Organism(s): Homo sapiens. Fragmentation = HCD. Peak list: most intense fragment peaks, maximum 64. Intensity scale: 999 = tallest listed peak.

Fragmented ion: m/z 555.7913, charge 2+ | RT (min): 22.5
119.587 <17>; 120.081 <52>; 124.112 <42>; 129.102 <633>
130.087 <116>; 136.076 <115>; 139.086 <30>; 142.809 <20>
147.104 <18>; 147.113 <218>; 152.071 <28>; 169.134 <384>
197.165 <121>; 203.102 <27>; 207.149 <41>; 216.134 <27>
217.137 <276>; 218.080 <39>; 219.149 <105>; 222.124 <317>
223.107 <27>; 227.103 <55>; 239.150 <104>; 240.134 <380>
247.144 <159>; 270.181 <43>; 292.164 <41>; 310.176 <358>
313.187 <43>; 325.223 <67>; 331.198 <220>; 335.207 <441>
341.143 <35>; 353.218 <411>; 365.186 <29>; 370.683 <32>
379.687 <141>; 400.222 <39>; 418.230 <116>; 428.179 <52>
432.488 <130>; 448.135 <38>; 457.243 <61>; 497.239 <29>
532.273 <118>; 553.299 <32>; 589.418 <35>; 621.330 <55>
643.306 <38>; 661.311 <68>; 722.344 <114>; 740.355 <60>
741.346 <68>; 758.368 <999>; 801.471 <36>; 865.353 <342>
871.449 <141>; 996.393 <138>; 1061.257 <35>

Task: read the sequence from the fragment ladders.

Neutral mass 1109.568 Da (precursor m/z 555.7913, 2+).

y ions: C-terminus first, starting mass water plus a proton (19.018):
y1 147.113: +128.095 = K
y3 331.198: +184.085 = a gap that could be P + S
y4 418.230: +87.032 = S
y5 532.273: +114.043 = N
y6 661.311: +129.038 = E
y7 758.368: +97.057 = P
y8 871.449: +113.081 = L/I
Last y -> MH+ (whole peptide): 239.13 = an open gap

b-ion series, N-terminus onward, starting at 1.007 (a proton):
b 240.134: +239.127 = an open gap
b 353.218: +113.084 = L/I

Sequence with mass gaps: [239.127]LPENS[184.085]K. L is written for L/I.

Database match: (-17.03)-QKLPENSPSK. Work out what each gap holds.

Gap 239.127 -> (-17.03)-QK (239.127)
Gap 184.085 -> PS (184.085)
The whole peptide comes to 1109.572 Da, against 1109.568 measured.

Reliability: near certain, 99%
Fragment assignments: y7 at 758.368; y1-H2O at 129.102; b3-H2O at 335.207; b3 at 353.218; b2 at 240.134; b2-H2O at 222.124; y3 at 331.198; y1 at 147.113; y7++ at 379.687; y8 at 871.449; y5 at 532.273; y4 at 418.230; y1-NH3 at 130.087; y6 at 661.311; y7-NH3 at 741.346; a3 at 325.223; y7-H2O at 740.355; PE internal at 227.103; PENS internal at 428.179; y3-H2O at 313.187; y4-H2O at 400.222; y6-H2O at 643.306; PEN internal at 341.143; y7-H2O++ at 370.683; y2-H2O at 216.134; b2-NH3 at 223.107